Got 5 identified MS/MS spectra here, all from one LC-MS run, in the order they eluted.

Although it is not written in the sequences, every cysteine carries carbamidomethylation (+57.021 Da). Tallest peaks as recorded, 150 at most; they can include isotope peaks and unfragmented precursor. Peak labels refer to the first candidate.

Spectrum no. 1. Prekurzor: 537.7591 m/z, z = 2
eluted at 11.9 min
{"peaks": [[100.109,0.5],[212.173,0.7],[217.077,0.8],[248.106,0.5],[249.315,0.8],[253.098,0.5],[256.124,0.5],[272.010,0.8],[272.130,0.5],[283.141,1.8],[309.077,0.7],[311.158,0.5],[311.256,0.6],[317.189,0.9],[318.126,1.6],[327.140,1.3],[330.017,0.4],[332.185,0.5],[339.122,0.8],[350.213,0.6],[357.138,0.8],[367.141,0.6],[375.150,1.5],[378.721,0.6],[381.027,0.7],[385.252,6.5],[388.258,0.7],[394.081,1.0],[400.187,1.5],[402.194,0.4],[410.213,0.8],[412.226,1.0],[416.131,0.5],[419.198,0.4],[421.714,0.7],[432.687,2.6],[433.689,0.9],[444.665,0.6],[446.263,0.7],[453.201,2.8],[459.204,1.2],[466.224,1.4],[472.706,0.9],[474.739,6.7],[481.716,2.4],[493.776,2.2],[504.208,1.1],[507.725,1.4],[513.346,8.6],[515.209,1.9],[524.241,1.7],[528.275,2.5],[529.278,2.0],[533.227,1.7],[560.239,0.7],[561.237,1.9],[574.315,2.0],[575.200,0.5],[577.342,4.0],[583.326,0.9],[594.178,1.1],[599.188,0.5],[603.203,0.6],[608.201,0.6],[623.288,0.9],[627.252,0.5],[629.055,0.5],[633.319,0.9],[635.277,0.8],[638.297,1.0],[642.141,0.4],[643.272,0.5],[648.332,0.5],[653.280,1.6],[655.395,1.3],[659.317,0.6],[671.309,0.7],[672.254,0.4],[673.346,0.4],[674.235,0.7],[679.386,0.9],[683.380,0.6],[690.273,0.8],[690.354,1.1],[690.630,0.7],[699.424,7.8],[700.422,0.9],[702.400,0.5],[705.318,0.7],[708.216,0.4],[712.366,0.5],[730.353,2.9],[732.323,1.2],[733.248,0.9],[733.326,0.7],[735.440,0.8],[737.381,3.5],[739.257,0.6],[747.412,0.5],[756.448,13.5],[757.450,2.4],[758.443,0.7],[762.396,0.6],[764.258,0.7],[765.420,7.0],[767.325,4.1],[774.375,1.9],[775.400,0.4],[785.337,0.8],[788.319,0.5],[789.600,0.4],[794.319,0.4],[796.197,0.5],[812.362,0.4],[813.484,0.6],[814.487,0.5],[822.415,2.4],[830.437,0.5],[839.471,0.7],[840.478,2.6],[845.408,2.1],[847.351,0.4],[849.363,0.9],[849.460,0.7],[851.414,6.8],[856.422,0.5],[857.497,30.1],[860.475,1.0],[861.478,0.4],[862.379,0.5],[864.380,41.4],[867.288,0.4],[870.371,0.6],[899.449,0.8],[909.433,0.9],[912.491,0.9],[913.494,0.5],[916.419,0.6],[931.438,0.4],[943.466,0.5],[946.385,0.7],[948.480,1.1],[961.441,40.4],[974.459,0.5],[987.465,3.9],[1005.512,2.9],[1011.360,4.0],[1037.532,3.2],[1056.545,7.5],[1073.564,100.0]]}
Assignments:
m/z 272.130: y2-H2O
m/z 327.140: y5²⁺
m/z 432.687: y7²⁺
m/z 453.201: y3
m/z 472.706: y8-NH3²⁺
m/z 524.241: y4
m/z 635.277: y5-H2O
m/z 653.280: y5
m/z 767.325: y6
m/z 847.351: y7-NH3
m/z 864.380: y7
m/z 961.441: y8
Best match: LPPNEAYDR (0.99)
Modifications: none; Organism: Periconia digitata; Precursor neutral mass: 1073.504 Da

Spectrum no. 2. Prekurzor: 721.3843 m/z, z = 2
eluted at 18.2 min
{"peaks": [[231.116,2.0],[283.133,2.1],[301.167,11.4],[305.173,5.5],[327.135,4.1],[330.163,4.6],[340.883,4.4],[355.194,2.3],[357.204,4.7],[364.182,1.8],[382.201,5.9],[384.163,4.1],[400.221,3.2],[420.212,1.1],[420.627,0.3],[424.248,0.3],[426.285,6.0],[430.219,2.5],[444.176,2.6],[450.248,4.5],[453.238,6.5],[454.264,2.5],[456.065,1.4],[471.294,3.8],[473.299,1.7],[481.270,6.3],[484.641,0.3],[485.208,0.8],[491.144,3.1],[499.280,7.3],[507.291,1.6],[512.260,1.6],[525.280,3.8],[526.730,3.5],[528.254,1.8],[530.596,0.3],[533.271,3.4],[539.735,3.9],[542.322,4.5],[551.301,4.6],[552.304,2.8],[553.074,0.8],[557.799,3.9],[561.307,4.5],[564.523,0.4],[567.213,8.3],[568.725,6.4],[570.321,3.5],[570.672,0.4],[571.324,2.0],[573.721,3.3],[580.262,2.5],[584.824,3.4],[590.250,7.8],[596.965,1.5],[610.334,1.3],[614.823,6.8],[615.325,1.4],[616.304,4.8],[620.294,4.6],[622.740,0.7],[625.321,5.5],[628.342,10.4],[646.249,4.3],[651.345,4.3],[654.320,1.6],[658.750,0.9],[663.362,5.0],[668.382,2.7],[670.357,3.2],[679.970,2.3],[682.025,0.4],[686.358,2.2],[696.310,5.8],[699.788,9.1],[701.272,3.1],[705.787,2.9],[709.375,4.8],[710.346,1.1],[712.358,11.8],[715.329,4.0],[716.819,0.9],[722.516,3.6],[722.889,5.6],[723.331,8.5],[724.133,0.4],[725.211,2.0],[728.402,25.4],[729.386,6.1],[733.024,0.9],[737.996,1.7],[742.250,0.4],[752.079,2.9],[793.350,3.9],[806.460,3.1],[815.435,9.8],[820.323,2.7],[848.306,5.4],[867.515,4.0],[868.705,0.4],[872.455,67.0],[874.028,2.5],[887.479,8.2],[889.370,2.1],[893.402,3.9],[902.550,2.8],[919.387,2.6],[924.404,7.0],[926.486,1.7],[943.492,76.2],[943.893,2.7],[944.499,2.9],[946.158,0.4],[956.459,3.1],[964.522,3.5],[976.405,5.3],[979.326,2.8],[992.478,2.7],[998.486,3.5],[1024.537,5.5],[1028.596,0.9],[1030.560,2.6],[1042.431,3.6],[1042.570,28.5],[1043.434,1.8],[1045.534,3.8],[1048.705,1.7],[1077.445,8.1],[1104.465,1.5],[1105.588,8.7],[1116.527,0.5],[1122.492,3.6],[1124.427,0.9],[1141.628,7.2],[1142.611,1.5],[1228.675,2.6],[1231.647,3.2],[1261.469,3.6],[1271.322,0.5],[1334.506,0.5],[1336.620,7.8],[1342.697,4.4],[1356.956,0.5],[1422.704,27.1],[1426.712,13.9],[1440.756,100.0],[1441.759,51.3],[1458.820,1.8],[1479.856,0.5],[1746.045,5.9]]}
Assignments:
m/z 382.201: b4-H2O
m/z 400.221: b4
m/z 471.294: a5
m/z 481.270: b5-H2O
m/z 499.280: b5
m/z 570.321: b6
m/z 571.324: b6 iso1
m/z 614.823: y14²⁺
m/z 615.325: y14²⁺ iso1
m/z 728.402: y8
m/z 815.435: y9
m/z 872.455: y10
m/z 943.492: y11
m/z 944.499: y11 iso1
m/z 1024.537: y12-H2O
m/z 1042.570: y12
m/z 1141.628: y13
m/z 1228.675: y14
m/z 1342.697: y15
Best match: VNSVVAGSPAGSAGLR (0.99)
Modifications: none; Organism: Periconia digitata; Precursor neutral mass: 1440.754 Da

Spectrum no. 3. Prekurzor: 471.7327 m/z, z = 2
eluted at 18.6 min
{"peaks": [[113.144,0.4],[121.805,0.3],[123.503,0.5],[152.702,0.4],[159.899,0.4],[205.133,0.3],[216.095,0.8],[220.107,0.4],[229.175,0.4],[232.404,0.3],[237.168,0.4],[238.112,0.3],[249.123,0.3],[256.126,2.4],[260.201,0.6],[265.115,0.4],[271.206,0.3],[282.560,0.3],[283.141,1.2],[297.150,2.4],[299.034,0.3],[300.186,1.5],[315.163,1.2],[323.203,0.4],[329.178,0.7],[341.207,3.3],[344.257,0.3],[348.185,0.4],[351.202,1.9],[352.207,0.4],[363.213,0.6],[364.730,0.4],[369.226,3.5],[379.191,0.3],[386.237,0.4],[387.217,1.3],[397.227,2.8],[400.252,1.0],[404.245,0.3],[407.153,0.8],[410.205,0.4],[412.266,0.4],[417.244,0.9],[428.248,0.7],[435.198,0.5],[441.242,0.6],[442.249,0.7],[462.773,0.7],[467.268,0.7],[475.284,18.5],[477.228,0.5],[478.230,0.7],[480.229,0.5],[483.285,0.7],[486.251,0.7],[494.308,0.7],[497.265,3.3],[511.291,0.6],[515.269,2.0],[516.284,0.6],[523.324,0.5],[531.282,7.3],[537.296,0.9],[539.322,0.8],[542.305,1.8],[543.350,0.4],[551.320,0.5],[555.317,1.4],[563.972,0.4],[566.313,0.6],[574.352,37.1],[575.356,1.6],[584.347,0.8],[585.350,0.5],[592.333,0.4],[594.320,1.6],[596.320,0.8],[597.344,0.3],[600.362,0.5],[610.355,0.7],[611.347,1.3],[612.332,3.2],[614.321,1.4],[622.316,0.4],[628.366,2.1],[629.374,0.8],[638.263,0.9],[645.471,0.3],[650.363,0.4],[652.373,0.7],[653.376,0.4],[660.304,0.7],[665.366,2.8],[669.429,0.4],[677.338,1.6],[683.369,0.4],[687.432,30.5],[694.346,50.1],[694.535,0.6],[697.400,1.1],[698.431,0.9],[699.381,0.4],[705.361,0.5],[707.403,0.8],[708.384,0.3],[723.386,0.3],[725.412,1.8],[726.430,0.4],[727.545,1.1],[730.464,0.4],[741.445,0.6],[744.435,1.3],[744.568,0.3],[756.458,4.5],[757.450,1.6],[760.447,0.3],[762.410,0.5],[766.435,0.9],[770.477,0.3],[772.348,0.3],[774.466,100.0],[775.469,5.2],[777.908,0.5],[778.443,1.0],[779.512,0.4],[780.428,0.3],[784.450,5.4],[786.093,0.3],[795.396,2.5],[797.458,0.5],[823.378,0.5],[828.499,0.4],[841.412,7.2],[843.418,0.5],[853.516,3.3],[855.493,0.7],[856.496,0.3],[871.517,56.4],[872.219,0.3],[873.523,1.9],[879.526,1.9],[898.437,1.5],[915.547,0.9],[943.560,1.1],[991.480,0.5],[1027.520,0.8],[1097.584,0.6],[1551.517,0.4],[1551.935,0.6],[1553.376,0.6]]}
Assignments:
m/z 249.123: b2
m/z 417.244: y3
m/z 531.282: y4
m/z 677.338: y5-NH3
m/z 694.346: y5
m/z 795.396: y6
Best match: FTYNLER (0.90)
Modifications: none; Organism: Periconia digitata; Precursor neutral mass: 941.451 Da

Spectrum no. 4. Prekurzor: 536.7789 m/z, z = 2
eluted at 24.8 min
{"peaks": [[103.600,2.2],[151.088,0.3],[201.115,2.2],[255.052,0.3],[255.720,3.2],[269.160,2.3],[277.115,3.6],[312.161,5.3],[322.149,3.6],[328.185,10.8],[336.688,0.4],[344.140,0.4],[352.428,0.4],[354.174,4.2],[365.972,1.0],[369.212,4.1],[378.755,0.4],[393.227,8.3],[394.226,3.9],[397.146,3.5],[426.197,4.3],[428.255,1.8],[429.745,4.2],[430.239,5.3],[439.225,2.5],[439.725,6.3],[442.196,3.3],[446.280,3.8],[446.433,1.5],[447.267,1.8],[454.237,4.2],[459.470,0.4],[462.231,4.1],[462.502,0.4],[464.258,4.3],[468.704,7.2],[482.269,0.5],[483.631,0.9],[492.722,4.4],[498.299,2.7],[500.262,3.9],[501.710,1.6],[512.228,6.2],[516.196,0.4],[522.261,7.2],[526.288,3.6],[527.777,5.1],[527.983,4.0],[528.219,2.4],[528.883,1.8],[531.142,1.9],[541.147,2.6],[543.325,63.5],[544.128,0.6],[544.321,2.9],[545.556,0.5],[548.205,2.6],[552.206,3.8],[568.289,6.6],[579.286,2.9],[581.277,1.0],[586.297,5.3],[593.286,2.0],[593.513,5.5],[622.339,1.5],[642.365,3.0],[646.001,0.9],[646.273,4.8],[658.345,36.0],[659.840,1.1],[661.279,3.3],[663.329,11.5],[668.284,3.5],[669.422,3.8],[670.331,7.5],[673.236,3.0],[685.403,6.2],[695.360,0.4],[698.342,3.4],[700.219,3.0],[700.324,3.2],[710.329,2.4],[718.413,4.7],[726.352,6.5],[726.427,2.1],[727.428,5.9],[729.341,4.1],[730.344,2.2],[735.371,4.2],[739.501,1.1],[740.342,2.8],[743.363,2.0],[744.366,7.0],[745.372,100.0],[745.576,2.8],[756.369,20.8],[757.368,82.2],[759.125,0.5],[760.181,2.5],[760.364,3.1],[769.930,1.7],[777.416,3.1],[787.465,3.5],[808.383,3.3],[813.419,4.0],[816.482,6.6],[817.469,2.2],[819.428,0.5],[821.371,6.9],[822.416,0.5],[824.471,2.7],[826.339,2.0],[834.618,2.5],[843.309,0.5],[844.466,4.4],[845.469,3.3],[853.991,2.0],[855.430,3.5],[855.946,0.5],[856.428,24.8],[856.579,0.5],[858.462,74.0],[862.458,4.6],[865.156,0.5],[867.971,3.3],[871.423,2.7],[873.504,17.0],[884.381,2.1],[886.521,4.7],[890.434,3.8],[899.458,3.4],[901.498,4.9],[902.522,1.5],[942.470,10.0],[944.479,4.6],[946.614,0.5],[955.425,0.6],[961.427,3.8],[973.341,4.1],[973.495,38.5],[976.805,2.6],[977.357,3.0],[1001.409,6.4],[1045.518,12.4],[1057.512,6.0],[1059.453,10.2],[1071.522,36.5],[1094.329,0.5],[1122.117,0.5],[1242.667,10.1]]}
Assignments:
m/z 328.185: b3
m/z 369.212: internal-PTGL
m/z 428.255: y4-H2O
m/z 429.745: y8²⁺
m/z 446.280: y4
m/z 512.228: b5-H2O
m/z 526.288: y5-NH3
m/z 527.777: p-H2O²⁺
m/z 543.325: y5
m/z 658.345: y6
m/z 710.329: b7-H2O
m/z 745.372: y7
m/z 858.462: y8
m/z 973.495: y9
Best match: VDLSDPTGLR (0.99)
Modifications: none; Organism: Periconia digitata; Precursor neutral mass: 1071.543 Da

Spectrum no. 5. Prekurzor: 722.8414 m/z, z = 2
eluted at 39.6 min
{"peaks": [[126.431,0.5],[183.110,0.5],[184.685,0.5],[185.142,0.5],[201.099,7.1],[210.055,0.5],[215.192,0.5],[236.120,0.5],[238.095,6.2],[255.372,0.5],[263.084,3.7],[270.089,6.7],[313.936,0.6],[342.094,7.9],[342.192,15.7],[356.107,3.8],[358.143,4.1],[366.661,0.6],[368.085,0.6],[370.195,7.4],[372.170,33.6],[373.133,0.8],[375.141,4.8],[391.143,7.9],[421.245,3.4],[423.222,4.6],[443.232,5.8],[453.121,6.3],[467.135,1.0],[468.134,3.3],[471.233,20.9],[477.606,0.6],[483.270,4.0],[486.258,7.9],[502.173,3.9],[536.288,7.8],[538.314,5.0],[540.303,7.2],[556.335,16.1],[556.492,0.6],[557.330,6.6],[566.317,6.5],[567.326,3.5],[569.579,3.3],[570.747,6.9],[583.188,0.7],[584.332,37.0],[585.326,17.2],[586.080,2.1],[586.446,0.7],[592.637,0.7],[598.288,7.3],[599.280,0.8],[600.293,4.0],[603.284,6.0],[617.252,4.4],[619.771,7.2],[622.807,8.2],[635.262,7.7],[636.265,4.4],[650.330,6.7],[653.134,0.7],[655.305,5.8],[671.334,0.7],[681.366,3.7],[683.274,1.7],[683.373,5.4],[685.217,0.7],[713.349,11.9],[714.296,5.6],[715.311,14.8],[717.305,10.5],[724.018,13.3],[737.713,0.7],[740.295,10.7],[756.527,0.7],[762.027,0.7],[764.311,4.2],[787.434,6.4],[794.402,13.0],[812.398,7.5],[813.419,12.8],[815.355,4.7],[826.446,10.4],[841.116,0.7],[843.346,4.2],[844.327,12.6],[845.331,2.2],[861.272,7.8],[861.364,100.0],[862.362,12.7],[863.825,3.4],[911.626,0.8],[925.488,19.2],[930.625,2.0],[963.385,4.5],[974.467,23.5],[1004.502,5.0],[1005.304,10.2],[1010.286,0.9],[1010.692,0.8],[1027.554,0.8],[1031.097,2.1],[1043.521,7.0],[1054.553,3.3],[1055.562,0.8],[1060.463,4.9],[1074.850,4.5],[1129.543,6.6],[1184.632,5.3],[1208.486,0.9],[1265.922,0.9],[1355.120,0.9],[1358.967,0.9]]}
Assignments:
m/z 263.084: y2
m/z 372.170: b3
m/z 373.133: y3-H2O
m/z 391.143: y3
m/z 502.173: y4-H2O
m/z 556.335: a5
m/z 566.317: b5-H2O
m/z 584.332: b5
m/z 599.280: internal-PMLEQ
m/z 764.311: y6
m/z 794.402: b7-H2O
m/z 843.346: y7-H2O
m/z 844.327: y7-NH3
m/z 845.331: y7-NH3 iso1
m/z 861.364: y7
m/z 862.362: y7 iso1
m/z 925.488: b8
m/z 974.467: y8
m/z 1054.553: b9
m/z 1055.562: b9 iso1
Best match: ELEVLPMLEQDE (0.99)
Modifications: none; Organism: Periconia digitata; Precursor neutral mass: 1443.668 Da

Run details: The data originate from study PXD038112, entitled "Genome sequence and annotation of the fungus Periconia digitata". The sample analysed here came from Periconia digitata. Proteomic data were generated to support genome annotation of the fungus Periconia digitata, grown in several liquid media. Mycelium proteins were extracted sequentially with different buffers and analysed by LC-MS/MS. Sample conditions: strain: Y3 (CNCM I-4278); material: mycelium. Digested with trypsin. MS used: timsTOF Pro.